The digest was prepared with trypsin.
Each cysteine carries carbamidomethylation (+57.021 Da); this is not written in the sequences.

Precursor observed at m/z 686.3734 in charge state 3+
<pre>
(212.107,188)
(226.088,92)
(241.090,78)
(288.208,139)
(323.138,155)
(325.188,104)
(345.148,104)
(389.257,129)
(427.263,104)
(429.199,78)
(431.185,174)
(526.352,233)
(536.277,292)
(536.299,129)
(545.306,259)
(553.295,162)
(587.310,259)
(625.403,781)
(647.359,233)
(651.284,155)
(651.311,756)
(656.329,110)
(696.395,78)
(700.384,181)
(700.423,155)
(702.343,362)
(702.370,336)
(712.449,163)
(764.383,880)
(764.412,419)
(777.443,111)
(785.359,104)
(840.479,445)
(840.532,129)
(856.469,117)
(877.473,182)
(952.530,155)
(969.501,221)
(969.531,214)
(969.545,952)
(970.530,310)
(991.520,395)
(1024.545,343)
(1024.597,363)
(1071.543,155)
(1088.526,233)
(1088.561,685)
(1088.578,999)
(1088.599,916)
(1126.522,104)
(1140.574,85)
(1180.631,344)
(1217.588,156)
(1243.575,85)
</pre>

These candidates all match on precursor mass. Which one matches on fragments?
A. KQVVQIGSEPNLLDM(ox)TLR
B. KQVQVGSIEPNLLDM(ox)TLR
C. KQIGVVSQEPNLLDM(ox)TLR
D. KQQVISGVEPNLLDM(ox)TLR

Option C. Matches among the b and y ions: 12 for A, 12 for B, 15 for C and 12 for D.

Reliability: secure
Peak annotations: [(288.208, "y2"), (325.188, "internal PNL"), (389.257, "y3"), (427.263, "b4"), (536.277, "y4"), (553.295, "internal PNLLD"), (587.310, "y5-CH4SO"), (625.403, "b6"), (647.359, "b12(2+)"), (651.311, "y5"), (712.449, "b7"), (764.383, "y6"), (840.479, "b8"), (877.473, "y7"), (969.531, "b9"), (991.520, "y8"), (1071.543, "y9-NH3"), (1088.578, "y9"), (1180.631, "b11")]